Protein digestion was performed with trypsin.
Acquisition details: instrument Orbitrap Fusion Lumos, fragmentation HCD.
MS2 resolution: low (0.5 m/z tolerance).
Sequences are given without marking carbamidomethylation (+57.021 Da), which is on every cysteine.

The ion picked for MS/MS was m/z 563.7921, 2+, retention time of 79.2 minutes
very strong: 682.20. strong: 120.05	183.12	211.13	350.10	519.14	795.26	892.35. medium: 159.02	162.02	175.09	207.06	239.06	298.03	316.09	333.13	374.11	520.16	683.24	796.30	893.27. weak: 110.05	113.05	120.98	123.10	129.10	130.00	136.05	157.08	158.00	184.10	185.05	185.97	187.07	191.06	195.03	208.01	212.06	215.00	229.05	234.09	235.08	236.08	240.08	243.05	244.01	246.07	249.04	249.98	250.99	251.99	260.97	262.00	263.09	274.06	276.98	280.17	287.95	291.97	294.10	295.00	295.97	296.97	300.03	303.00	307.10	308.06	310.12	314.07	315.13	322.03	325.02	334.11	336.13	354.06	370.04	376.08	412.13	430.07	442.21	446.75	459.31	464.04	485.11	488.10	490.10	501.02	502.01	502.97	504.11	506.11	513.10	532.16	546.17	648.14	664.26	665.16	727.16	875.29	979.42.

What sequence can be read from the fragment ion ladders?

Charge 2+ and m/z 563.7921 put the neutral mass of the precursor at 1125.570 Da.

y-ion series, C-terminus onward, starting at 19.018 (water plus a proton):
y1 175.09: +156.07 = R
y2 246.07: +70.98 = A
y3 333.13: +87.06 = S
y4 519.14: +186.01 = W
y5 682.20: +163.06 = Y
y6 795.26: +113.06 = L/I
y7 892.35: +97.09 = P
y8 979.42: +87.07 = S
From the last y ion to the whole peptide (MH+): 147.16 = F

Match: FSPLYWSAR, calculated mass 1125.561 Da. The mass differences alone cannot distinguish L from I.

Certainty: 99%
Marked peaks:
* 175.09 = y1
* 246.07 = y2
* 333.13 = y3
* 519.14 = y4
* 682.20 = y5
* 795.26 = y6
* 892.35 = y7
* 446.75 = y7^2+
* 979.42 = y8
* 235.08 = b2
* 158.00 = y1-NH3
* 229.05 = y2-NH3
* 316.09 = y3-NH3
* 664.26 = y5-H2O
* 665.16 = y5-NH3
* 875.29 = y7-NH3
* 314.07 = b3-H2O
* 207.06 = a2
* 136.05 = imm(Y)
* 159.02 = imm(W)
* 520.16 = y4 13C
* 683.24 = y5 13C
* 796.30 = y6 13C
* 893.27 = y7 13C